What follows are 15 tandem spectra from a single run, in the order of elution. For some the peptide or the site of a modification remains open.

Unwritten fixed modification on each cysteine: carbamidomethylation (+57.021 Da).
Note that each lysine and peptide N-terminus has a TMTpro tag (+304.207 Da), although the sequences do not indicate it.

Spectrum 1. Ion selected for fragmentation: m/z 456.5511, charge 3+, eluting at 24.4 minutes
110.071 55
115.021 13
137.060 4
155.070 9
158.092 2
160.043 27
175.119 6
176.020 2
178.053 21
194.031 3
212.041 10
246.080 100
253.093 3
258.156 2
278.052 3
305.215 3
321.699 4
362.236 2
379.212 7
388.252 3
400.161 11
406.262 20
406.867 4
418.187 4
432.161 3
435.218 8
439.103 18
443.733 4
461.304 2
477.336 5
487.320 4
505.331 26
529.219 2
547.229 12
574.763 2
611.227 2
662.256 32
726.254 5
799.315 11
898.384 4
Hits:
  TVHDECM[Oxidation]R: 99%
Chemical formula: C48[13C]7H91N15[15N]2O19S2 | Calculated monoisotopic mass: 1366.6294 Da | Matched intensity: 50% | Residues the ladder does not order: C6-M7
Ions assigned:
- 110.071: imm H
- 158.092: y1-17
- 175.119: y1
- 258.156: y2-64
- 305.215: whole tag
- 321.699: b3(2+)
- 379.212: b4(2+)
- 400.161: y6-64(2+)
- 406.262: b1
- 418.187: y3-64
- 432.161: y6(2+)
- 435.218: p-64(3+)
- 443.733: b5(2+)
- 477.336: a2
- 487.320: b2-18
- 505.331: b2
- 547.229: y4-64
- 611.227: y4
- 662.256: y5-64
- 726.254: y5
- 799.315: y6-64
- 898.384: y7-64

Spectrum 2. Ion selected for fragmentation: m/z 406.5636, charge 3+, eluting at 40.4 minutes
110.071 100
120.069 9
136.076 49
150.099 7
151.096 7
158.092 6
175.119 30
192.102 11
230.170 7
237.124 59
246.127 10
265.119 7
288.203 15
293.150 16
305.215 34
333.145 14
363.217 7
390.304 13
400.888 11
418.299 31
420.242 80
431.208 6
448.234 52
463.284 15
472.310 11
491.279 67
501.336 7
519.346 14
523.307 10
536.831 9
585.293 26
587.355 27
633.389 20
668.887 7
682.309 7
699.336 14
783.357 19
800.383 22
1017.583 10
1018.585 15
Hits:
  LTNHCLR: 99%
Chemical formula: C45[13C]7H89N15[15N]2O14S | Calculated monoisotopic mass: 1216.6671 Da | Matched intensity: 50% | Taxon: Mus musculus | Residues the ladder does not order: none
Ions assigned:
- 110.071: imm H
- 158.092: y1-17
- 175.119: y1
- 288.203: y2
- 293.150: y4(2+)
- 305.215: whole tag
- 390.304: a1
- 400.888: p-17(3+)
- 418.299: b1
- 431.208: y3-17
- 448.234: y3
- 501.336: b2-18
- 519.346: b2
- 585.293: y4
- 633.389: b3
- 682.309: y5-17
- 699.336: y5
- 783.357: y6-17
- 800.383: y6

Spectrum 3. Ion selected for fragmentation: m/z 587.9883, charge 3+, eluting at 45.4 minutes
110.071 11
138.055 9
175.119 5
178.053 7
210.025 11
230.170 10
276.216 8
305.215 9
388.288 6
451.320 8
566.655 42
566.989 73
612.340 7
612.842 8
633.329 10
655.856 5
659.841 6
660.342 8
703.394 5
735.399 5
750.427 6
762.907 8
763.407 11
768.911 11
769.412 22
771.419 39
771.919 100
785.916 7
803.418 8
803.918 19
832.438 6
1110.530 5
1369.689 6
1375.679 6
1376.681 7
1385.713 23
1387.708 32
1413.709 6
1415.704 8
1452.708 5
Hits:
  M[Oxidation]SVEEVCRK: 90%
Chemical formula: C61[13C]14H130N16[15N]4O23S2 | Calculated monoisotopic mass: 1760.9410 Da | Matched intensity: 29% | Taxon: Mus musculus | Residues the ladder does not order: V3-R8
Ions assigned:
- 305.215: whole tag
- 451.320: y1
- 566.655: p-64(3+)
- 566.989: p-64(3+) 13C
- 612.340: y7(2+)
- 612.842: y7(2+) 13C
- 655.856: y8(2+)
- 703.394: b4-64
- 750.427: y3-17
- 832.438: b5-64

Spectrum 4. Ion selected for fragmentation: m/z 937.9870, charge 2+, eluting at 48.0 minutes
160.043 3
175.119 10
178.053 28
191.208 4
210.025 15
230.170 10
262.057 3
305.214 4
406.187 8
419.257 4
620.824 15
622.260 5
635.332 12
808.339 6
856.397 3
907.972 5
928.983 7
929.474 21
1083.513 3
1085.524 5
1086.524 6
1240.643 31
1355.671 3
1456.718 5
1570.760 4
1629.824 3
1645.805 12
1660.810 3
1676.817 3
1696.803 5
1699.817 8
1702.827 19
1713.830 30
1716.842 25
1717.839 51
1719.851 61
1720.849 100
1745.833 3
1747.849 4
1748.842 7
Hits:
  NTDKWSECAR: 99%
Chemical formula: C67[13C]14H129N19[15N]4O25S | Calculated monoisotopic mass: 1873.9602 Da | Matched intensity: 24% | Residues the ladder does not order: S6-E7
Ions assigned:
- 175.119: y1
- 305.214: whole tag
- 406.187: y3
- 419.257: b1
- 620.824: y7(2+)
- 622.260: y5
- 635.332: b3
- 808.339: y6
- 928.983: p-18(2+)
- 929.474: p-17(2+)
- 1240.643: y7
- 1355.671: y8
- 1456.718: y9
- 1629.824: b8

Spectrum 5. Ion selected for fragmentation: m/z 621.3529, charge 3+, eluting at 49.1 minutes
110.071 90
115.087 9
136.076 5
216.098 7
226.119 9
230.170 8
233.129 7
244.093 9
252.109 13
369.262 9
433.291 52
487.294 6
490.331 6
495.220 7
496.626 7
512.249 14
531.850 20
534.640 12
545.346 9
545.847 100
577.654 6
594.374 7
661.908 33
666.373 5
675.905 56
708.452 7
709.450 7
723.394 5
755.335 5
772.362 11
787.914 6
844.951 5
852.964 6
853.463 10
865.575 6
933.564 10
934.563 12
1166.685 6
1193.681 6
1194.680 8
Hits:
  KQPQPYHNEL: 99%
Chemical formula: C72[13C]14H134N18[15N]4O23 | Calculated monoisotopic mass: 1861.0343 Da | Matched intensity: 65% | Taxon: Mus musculus | Residues the ladder does not order: P3-Q4, H7-L10
Ions assigned:
- 110.071: imm H
- 136.076: imm Y
- 216.098: NE-28 internal
- 226.119: QP internal
- 244.093: NE internal
- 252.109: HN internal
- 369.262: b1(2+)
- 433.291: b2(2+)
- 495.220: y4-17
- 512.249: y4
- 545.847: b4(2+)
- 594.374: b5(2+)
- 675.905: b6(2+)
- 755.335: y6-17
- 772.362: y6
- 865.575: b2

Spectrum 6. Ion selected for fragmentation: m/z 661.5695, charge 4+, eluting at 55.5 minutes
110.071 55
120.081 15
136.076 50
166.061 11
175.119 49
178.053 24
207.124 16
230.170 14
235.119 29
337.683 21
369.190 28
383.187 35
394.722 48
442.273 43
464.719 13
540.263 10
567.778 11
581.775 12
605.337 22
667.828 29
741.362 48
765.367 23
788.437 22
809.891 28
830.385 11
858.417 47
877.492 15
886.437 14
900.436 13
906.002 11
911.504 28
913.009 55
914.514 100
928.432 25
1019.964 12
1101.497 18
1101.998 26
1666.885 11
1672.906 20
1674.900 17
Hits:
  HYCYPHFTCAVDTENIRR: 99%
Chemical formula: C109[13C]7H172N32[15N]2O33S2 | Calculated monoisotopic mass: 2642.2443 Da | Matched intensity: 65% | Residues the ladder does not order: T8-D12, T13-R17
Ions assigned:
- 110.071: imm H
- 120.081: imm F
- 136.076: imm Y
- 175.119: y1
- 207.124: PH-28 internal
- 235.119: PH internal
- 383.187: b3(2+)
- 394.722: y6(2+)
- 442.273: b1
- 464.719: b4(2+)
- 540.263: y13(3+)
- 581.775: b6(2+)
- 605.337: b2
- 667.828: y11(2+)
- 741.362: y12(2+)
- 765.367: b3
- 788.437: y6
- 809.891: y13(2+)
- 858.417: y14(2+)
- 886.437: y7-17
- 900.436: a4
- 928.432: b4
- 1019.964: y16(2+)
- 1101.497: y17(2+)
- 1101.998: y17(2+) 13C

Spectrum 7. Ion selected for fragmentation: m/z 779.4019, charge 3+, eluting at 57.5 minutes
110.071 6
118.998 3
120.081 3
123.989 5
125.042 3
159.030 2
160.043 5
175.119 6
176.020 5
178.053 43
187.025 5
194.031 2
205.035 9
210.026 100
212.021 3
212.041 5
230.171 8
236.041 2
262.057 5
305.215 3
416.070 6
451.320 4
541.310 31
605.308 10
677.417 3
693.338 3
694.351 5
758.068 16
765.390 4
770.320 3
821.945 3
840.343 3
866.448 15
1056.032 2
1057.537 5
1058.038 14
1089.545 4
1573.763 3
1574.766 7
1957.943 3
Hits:
  TCVFEKENDPSVM[Oxidation]R: 60%
Ions assigned:
- 120.081: imm F
- 175.119: y1
- 305.215: whole tag
- 541.310: y5-64
- 605.308: y5
- 758.068: p-64(3+)
- 866.448: b9(2+)

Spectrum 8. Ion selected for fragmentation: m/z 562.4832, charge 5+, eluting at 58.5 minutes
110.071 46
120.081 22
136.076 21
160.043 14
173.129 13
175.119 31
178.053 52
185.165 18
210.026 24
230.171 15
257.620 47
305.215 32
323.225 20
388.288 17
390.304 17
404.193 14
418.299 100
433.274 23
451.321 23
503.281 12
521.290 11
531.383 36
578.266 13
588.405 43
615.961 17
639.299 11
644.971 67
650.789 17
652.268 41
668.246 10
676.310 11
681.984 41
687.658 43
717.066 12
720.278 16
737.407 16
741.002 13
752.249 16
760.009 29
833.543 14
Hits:
  LLGCQSIERFPSHGDREESMR: 99%
Chemical formula: C111[13C]7H191N35[15N]2O38S2 | Calculated monoisotopic mass: 2807.3768 Da | Matched intensity: 52% | Taxon: Mus musculus | Residues the ladder does not order: E8-F10, P11-D15, R16-M20
Ions assigned:
- 110.071: imm H
- 120.081: imm F
- 175.119: y1
- 305.215: whole tag
- 390.304: a1
- 404.193: y6(2+)
- 418.299: b1
- 531.383: b2
- 578.266: y14(3+)
- 588.405: b3
- 615.961: y15(3+)
- 644.971: y16(3+)
- 650.789: y11(2+)
- 687.658: y17(3+)
- 741.002: y18(3+)
- 760.009: y19(3+)

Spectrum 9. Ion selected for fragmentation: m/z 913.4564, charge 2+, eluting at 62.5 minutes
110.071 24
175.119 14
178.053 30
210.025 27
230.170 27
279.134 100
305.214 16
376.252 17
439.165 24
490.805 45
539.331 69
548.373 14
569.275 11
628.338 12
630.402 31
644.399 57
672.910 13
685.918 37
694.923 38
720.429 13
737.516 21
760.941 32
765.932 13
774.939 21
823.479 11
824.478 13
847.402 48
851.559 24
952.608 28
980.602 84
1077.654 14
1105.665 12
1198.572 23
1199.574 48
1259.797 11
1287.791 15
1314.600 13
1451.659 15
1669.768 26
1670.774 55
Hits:
  AHDGSVFTLCQMR: 90%
Chemical formula: C71[13C]7H125N21[15N]2O23S2 | Calculated monoisotopic mass: 1824.8936 Da | Matched intensity: 9% | Taxon: Mus musculus | Residues the ladder does not order: H2-D3, G4-M12
Ions assigned:
- 110.071: imm H
- 175.119: y1
- 305.214: whole tag
- 376.252: b1
- 628.338: b3
- 1198.572: y10

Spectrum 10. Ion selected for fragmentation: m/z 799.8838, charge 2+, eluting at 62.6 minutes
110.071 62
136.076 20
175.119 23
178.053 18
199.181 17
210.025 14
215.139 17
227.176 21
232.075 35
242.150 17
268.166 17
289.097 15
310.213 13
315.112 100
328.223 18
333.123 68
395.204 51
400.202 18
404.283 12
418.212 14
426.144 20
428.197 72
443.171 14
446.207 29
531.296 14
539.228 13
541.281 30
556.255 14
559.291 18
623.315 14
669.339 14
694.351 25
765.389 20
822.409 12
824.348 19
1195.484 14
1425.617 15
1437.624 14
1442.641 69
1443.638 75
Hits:
  VTYFCNDGYR: 90%
Chemical formula: C65[13C]7H104N16[15N]2O21S | Calculated monoisotopic mass: 1597.7520 Da | Matched intensity: 11% | Taxon: Mus musculus | Residues the ladder does not order: T2-D7, G8-Y9
Ions assigned:
- 136.076: imm Y
- 175.119: y1
- 395.204: y3
- 404.283: b1
- 1195.484: y9

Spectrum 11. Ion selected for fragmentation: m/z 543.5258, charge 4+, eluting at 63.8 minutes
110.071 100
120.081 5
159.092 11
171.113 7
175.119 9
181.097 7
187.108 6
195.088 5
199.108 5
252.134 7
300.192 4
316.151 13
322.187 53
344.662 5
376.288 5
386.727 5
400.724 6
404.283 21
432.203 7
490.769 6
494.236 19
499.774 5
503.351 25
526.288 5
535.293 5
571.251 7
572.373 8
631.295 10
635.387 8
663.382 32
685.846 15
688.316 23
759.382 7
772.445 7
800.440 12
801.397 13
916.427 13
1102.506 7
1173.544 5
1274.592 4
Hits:
  VVCHPTAWDLGHGDFR: 99%
Chemical formula: C91[13C]7H144N26[15N]2O26S | Calculated monoisotopic mass: 2170.0703 Da | Matched intensity: 92% | Taxon: Mus musculus | Residues the ladder does not order: G13-D14
Ions assigned:
- 110.071: imm H
- 120.081: imm F
- 159.092: imm W
- 171.113: LG internal
- 175.119: y1
- 181.097: PT-18 internal
- 195.088: GH internal
- 199.108: PT internal
- 316.151: y5(2+)
- 322.187: y2
- 344.662: y6(2+)
- 376.288: a1
- 400.724: b4(2+)
- 404.283: b1
- 490.769: b6-18(2+)
- 494.236: y4
- 499.774: b6(2+)
- 503.351: b2
- 526.288: b7-18(2+)
- 535.293: b7(2+)
- 571.251: PTAWD internal
- 631.295: y5
- 635.387: a3
- 663.382: b3
- 685.846: b9(2+)
- 688.316: y6
- 772.445: a4
- 800.440: b4
- 801.397: y7
- 916.427: y8
- 1102.506: y9
- 1173.544: y10
- 1274.592: y11

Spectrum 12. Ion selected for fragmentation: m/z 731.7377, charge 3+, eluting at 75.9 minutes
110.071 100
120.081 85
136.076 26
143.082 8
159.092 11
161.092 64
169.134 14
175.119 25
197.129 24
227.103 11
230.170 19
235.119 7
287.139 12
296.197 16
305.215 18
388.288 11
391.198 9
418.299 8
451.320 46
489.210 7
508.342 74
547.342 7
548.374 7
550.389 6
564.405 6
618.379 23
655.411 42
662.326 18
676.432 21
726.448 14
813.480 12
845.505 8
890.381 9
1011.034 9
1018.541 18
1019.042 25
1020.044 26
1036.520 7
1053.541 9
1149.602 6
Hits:
  IEAINQAIANEYEVRR: 90%
Chemical formula: C89[13C]7H158N26[15N]2O30 | Calculated monoisotopic mass: 2192.1874 Da | Matched intensity: 15% | Taxon: Mus musculus | Residues the ladder does not order: I4-N5, Q6-A7, A9-R15
Ions assigned:
- 136.076: imm Y
- 175.119: y1
- 305.215: whole tag
- 418.299: b1
- 547.342: b2
- 618.379: b3
- 845.505: b5
- 1036.520: y8
- 1149.602: y9

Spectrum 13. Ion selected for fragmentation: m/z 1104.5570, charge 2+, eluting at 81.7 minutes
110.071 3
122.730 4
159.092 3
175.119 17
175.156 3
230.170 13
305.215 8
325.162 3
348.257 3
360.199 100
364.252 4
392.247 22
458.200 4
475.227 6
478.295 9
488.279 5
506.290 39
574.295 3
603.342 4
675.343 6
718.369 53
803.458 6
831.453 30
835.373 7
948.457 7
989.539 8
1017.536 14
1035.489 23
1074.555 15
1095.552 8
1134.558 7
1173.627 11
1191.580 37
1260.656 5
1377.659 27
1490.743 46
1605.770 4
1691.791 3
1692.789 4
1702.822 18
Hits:
  SNPDLWGVSLCTVDGQR: 99%
Chemical formula: C88[13C]7H151N25[15N]2O31S | Calculated monoisotopic mass: 2207.0966 Da | Matched intensity: 94% | Taxon: Mus musculus | Residues the ladder does not order: G15-Q16
Ions assigned:
- 159.092: imm W
- 175.119: y1
- 305.215: whole tag
- 360.199: y3
- 364.252: a1
- 392.247: b1
- 458.200: y4-17
- 475.227: y4
- 478.295: a2
- 488.279: b2-18
- 506.290: b2
- 574.295: y5
- 603.342: b3
- 675.343: y6
- 718.369: b4
- 803.458: a5
- 831.453: b5
- 835.373: y7
- 948.457: y8
- 989.539: a6
- 1017.536: b6
- 1035.489: y9
- 1074.555: b7
- 1095.552: p-18(2+)
- 1134.558: y10
- 1173.627: b8
- 1191.580: y11
- 1260.656: b9
- 1377.659: y12
- 1490.743: y13
- 1605.770: y14
- 1702.822: y15

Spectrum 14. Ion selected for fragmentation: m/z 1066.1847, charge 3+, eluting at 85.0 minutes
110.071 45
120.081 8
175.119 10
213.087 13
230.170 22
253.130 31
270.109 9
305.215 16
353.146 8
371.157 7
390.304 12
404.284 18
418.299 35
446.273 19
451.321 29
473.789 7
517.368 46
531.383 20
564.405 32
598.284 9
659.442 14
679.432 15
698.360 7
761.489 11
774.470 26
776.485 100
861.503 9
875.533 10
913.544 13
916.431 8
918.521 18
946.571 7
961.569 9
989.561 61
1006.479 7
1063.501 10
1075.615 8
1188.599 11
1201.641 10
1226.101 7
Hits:
  VLPFNAETCNATGPDLEFSMHDGTIR: 90%
Chemical formula: C132[13C]7H215N35[15N]2O45S2 | Calculated monoisotopic mass: 3195.5290 Da | Matched intensity: 32% | Taxon: Mus musculus | Residues the ladder does not order: P3-F4, T8-E17, S19-M20, H21-D22, G23-I25
Ions assigned:
- 110.071: imm H
- 120.081: imm F
- 175.119: y1
- 270.109: GPD internal
- 305.215: whole tag
- 371.157: TGPD internal
- 404.284: b1
- 446.273: y4
- 517.368: b2
- 698.360: y6
- 761.489: b4
- 875.533: b5
- 916.431: y8
- 946.571: b6
- 1063.501: y9
- 1075.615: b7

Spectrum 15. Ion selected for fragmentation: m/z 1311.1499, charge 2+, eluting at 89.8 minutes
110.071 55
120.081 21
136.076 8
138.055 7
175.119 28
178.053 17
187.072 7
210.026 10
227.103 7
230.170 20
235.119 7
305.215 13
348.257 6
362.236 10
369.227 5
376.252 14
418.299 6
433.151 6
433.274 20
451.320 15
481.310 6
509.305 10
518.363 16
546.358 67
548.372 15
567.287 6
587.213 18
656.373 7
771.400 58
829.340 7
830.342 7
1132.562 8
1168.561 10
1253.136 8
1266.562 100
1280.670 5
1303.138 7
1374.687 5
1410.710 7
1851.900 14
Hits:
  GFFDPNTEENLTYLQLMER: 90%
Chemical formula: C111[13C]7H178N26[15N]2O37S | Calculated monoisotopic mass: 2620.2804 Da | Matched intensity: 25% | Taxon: Mus musculus | Residues the ladder does not order: P5-E9, N10-E18
Ions assigned:
- 120.081: imm F
- 136.076: imm Y
- 175.119: y1
- 305.215: whole tag
- 362.236: b1
- 481.310: a2
- 509.305: b2
- 656.373: b3
- 771.400: b4
- 1280.670: y10

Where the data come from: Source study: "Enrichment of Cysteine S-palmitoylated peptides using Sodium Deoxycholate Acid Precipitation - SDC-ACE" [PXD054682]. Species listed for the study: Acyrthosiphon pisum and Mus musculus. Recorded for this sample: material: tissue membrane protein fraction (pooled TMT mix of six tissues); tmt channels: kidney, heart, brain, liver, brown adipose tissue, white adipose tissue (2 replicates each), tissue mixture; extract: SDC-ACE enriched de-palmitoylated peptides; method: TMTpro labelling, high pH RP fractionation, Orbitrap Exploris 480, HCD; fraction: high pH fraction 05. Proteolysis was carried out with trypsin. Fragmentation technique: HCD.